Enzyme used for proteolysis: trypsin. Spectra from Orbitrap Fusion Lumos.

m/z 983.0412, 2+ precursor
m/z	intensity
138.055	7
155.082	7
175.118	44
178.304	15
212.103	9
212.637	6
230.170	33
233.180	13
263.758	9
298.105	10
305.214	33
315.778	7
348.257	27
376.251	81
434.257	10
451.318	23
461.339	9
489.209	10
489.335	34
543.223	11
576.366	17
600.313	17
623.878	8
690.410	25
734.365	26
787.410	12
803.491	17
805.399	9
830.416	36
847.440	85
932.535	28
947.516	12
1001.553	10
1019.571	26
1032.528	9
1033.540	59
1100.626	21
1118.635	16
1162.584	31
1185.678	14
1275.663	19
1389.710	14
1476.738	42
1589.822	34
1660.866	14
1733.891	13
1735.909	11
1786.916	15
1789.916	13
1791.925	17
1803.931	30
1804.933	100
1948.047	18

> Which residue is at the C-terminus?
Arginine (R).

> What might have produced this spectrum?
(+304.21)-ALSNLESVPGGYNALR
Match confidence: confident
Runners-up: none close

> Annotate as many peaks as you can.
175.118 (y_1) | 847.440 (y_8) | 1033.540 (y_10) | 1162.584 (y_11) | 1275.663 (y_12) | 1389.710 (y_13) | 1476.738 (y_14) | 1589.822 (y_15) | 376.251 (b_1) | 489.335 (b_2) | 576.366 (b_3) | 690.410 (b_4) | 803.491 (b_5) | 932.535 (b_6) | 1019.571 (b_7) | 1118.635 (b_8) | 830.416 (y_8-NH3) | 1001.553 (b_7-H2O) | 1100.626 (b_8-H2O) | 348.257 (a_1) | 461.339 (a_2) | 155.082 (int PG) | 212.103 (int PGG) | 489.209 (int PGGYN) | 305.214 (cleaved tag)

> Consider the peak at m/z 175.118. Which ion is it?
The peak at m/z 175.118 comes from y_1, that is, the last residue (R), charge 1+.

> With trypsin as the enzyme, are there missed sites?
Zero missed sites.

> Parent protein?
Ubiquilin-4 (Ubqln4, Q99NB8), residues 263 to 278.

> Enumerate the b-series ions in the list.
b1, b2, b3, b4, b5, b6, b7 and b8.